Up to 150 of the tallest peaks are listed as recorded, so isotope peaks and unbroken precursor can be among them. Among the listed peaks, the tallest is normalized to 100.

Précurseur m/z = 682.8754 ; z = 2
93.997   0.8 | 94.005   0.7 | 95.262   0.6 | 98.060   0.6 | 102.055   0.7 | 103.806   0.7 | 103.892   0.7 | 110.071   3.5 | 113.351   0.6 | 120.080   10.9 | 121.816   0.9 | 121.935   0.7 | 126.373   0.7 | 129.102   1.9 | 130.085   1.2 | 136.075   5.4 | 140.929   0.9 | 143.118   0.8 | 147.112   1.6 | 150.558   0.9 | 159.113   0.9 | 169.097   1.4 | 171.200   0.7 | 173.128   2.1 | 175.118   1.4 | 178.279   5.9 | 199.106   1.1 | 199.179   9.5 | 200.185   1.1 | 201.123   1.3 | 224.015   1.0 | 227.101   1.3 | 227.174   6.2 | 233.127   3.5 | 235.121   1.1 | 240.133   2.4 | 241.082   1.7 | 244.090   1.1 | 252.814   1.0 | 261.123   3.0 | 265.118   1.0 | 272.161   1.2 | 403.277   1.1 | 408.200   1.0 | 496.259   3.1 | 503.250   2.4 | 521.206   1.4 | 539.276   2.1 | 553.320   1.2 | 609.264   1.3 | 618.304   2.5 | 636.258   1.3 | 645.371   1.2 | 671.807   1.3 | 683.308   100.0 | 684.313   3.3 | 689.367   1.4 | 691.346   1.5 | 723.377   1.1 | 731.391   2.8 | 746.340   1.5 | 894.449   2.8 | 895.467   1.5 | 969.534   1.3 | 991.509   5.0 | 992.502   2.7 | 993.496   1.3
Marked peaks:
y1 +K: 147.112
y5: 618.304
y6 +I: 731.391
y7 +Y: 894.449
y8 +P: 991.509
y8^2: 496.259
b2 +IL: 227.174
y1-18: 129.102
y1-17: 130.085
a2: 199.179
internal-PY-28: 233.127
internal-EN: 244.090
internal-PY: 261.123
internal-PYIE: 503.250
imm E: 102.055
imm F: 120.080
imm Y: 136.075
a2 M+1: 200.185
Likeliest peptide: ILFPYIEENVK (prob. 0.99)
Modifications: none; Theoretical neutral mass: 1363.7388 Da; Precursor mass error: -1.8 ppm; Matched intensity: 28%; Backbone bonds with an ion: 6 of 10; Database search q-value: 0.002; Measured neutral mass: 1363.736 Da; Specificity: one end was not made by the enzyme; Order taken from the database: E7-V10

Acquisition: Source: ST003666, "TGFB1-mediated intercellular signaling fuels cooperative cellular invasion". Sample organism: Homo sapiens. Sample details: material: conditioned medium; strain: leader subpopulation. The protein sample was treated with trypsin for digestion. The instrument in this experiment was Thermo Orbitrap Fusion Lumos Tribrid; ions were fragmented by HCD.